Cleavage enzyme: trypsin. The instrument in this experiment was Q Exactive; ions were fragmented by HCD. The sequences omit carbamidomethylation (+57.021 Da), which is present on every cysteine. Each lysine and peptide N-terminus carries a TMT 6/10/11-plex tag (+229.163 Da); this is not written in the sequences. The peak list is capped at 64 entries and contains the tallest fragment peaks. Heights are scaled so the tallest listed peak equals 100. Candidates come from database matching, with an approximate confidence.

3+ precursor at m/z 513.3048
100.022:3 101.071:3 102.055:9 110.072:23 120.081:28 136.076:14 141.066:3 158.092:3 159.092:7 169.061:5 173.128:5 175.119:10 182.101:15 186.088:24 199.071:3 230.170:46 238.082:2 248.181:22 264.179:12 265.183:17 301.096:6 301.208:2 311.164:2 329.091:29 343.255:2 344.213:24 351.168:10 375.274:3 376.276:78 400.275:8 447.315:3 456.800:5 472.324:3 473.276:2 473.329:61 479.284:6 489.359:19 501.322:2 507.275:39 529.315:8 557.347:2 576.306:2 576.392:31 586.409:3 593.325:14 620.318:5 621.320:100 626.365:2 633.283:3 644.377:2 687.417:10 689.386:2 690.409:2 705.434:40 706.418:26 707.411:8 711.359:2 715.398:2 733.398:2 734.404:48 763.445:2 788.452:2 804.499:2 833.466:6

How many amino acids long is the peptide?
The peptide has 9 residues.

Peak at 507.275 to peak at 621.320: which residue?
Gap 114.045: asparagine (N), residue mass 114.043.

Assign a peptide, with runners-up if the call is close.
1) NYNLVESLK (0.99)

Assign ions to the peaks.
376.276 y1 | 489.359 y2 | 576.392 y3 | 705.434 y4 | 804.499 y5 | 344.213 b1 | 507.275 b2 | 621.320 b3 | 734.404 b4 | 833.466 b5 | 687.417 y4-H2O | 479.284 a2 | 593.325 a3 | 102.055 imm(E) | 136.076 imm(Y) | 230.170 intact tag

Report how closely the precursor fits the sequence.
Calculated m/z: 513.3045; error: +0.5 ppm.

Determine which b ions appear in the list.
b1, b2, b3, b4 and b5.

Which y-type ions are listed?
y1, y2, y3, y4 and y5.